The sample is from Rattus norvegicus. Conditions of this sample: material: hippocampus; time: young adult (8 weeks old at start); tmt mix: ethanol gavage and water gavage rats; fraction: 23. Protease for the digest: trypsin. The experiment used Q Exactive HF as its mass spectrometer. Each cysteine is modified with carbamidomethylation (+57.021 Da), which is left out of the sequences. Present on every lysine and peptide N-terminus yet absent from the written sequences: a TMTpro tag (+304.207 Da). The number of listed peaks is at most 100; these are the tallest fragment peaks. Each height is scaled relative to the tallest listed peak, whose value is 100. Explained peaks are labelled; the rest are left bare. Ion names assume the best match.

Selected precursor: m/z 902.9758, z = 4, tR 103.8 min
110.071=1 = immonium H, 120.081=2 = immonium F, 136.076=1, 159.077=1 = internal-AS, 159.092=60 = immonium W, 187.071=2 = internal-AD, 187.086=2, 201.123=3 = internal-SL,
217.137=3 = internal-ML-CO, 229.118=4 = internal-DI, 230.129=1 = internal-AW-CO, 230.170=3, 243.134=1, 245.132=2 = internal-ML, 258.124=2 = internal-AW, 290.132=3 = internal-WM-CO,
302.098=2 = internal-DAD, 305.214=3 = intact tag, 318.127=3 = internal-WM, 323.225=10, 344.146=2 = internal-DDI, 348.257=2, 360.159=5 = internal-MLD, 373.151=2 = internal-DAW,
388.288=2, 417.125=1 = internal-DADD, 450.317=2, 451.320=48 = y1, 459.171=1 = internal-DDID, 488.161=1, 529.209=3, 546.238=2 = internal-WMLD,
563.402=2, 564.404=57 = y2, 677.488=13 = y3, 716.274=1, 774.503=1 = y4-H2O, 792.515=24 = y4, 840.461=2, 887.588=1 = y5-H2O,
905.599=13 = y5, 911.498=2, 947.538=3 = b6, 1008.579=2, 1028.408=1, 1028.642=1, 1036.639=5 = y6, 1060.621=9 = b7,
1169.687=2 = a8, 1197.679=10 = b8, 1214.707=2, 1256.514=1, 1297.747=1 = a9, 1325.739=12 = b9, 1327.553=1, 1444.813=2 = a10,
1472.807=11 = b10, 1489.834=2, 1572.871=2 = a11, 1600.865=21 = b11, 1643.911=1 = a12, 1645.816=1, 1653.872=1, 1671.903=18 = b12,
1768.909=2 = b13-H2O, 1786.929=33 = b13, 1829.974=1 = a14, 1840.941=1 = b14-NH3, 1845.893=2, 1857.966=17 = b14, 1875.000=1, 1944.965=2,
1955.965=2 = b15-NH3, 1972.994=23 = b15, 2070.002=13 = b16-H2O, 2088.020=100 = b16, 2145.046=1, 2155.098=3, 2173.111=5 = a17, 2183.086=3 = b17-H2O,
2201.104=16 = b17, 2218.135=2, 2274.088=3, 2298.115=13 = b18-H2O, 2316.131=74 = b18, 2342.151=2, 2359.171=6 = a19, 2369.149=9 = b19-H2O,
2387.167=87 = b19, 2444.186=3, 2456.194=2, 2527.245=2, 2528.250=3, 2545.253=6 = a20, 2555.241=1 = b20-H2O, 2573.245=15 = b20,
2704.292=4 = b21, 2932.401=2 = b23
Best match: LEEASLLHQFQADADDIDAWMLDILK
Chance of being right: 0.99
PTMs: only the fixed ones | Elemental formula: C150[13C]14H256N34[15N]4O50S | Theoretical neutral mass: 3607.8729 Da | Precursor mass error: +0.3 ppm | Matched intensity: 92% | Cleavages seen: 20 of 25 | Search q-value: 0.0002 | Source protein: Spectrin beta chain (Sptbn1, A6JQC5) | Species: Rattus norvegicus